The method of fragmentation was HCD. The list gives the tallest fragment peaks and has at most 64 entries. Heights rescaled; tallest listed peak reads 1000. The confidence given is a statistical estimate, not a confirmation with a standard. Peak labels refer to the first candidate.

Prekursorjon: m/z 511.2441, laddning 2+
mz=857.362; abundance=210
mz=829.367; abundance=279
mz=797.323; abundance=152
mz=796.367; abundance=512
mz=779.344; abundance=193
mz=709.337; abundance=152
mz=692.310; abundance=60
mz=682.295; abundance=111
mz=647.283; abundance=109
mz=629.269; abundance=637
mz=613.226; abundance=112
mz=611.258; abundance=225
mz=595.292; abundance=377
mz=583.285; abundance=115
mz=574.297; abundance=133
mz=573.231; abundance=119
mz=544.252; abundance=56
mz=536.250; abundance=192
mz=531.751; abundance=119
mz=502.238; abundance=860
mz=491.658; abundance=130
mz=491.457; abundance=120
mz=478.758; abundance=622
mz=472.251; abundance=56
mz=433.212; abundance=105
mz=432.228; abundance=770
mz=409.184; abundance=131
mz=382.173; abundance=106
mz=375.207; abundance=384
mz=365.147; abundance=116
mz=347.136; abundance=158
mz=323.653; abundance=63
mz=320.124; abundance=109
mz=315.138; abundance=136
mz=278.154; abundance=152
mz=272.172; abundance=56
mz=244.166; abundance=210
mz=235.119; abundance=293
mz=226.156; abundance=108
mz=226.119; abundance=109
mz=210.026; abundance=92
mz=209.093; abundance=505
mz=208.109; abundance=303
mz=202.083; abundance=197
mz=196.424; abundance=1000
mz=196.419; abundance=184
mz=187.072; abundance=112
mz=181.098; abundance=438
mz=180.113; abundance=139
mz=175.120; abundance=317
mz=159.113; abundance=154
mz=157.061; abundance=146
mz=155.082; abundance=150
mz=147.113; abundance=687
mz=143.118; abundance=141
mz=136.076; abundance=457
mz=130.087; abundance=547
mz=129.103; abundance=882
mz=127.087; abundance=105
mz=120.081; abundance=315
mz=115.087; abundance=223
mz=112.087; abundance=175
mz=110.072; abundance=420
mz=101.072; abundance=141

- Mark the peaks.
  147.113 is y1, 278.154 is y2, 375.207 is y3, 432.228 is y4, 595.292 is y5, 709.337 is y6, 796.367 is y7, 226.119 is b2, 647.283 is b6, 129.103 is y1-H2O, 130.087 is y1-NH3, 692.310 is y6-NH3, 779.344 is y7-NH3, 208.109 is b2-H2O, 209.093 is b2-NH3, 409.184 is b4-H2O, 573.231 is b5-NH3, 629.269 is b6-H2O, 857.362 is b8-H2O, 101.072 is a1, 502.238 is precursor-H2O²⁺, 127.087 is internal GP-CO, 155.082 is internal GP, 202.083 is internal SN, 347.136 is internal SNY-H2O, 365.147 is internal SNY, 136.076 is Y immonium

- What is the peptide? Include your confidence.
  QPSNYGPMK
Posterior probability: 0.99
Likely also present: HPGDFGADAQGAM[+15.9949]NK (3+), giving 235.119 is b2, 536.250 is y5, 611.258 is b6, 682.295 is b7, 797.323 is b8